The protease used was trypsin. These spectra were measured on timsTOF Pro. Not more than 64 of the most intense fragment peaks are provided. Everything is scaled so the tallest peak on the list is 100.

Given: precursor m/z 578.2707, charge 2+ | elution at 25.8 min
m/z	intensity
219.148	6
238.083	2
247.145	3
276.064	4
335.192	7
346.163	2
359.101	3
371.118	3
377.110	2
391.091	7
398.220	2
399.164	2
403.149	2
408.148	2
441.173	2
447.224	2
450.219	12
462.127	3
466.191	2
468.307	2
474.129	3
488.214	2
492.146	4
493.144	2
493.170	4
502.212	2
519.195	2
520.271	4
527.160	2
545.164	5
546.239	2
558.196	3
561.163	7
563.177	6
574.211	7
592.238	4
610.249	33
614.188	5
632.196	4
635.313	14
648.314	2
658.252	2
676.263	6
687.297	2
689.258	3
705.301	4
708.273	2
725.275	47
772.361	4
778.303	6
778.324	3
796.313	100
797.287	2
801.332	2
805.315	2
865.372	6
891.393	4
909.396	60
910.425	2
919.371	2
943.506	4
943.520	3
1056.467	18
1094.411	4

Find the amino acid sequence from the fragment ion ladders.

The precursor, m/z 578.2707 with charge state 2+, has neutral mass 1154.527 Da.

Series: y; read from: C-terminus; start: water plus a proton (19.018):
y? 335.192: +316.174 = an unresolved gap
y? 450.219: +115.027 = D
y? 610.249: +160.030 = C(+57.02)
y? 725.275: +115.026 = D
y? 796.313: +71.038 = A
y? 909.396: +113.083 = L/I
y? 1056.467: +147.071 = F
From the end of the y ladder to the whole peptide (MH+): 99.07 = V

Together the steps give VFLADC(+57.02)D<gap 316.174>, with each open stretch written as its mass. Read L as L or I.

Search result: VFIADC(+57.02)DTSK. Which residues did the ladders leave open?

316.174 = TSK (calculated 316.175)
The peptide's calculated mass is 1154.528 Da.

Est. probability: 0.99
Peak labels: 335.192 y3, 450.219 y4, 610.249 y5, 725.275 y6, 796.313 y7, 909.396 y8, 1056.467 y9, 247.145 b2, 592.238 y5-H2O, 778.303 y7-H2O, 891.393 y8-H2O, 219.148 a2, 276.064 DC(+57.02) internal, 359.101 C(+57.02)DT-H2O internal, 377.110 C(+57.02)DT internal, 391.091 DC(+57.02)D internal, 447.224 FIAD internal, 462.127 ADC(+57.02)D internal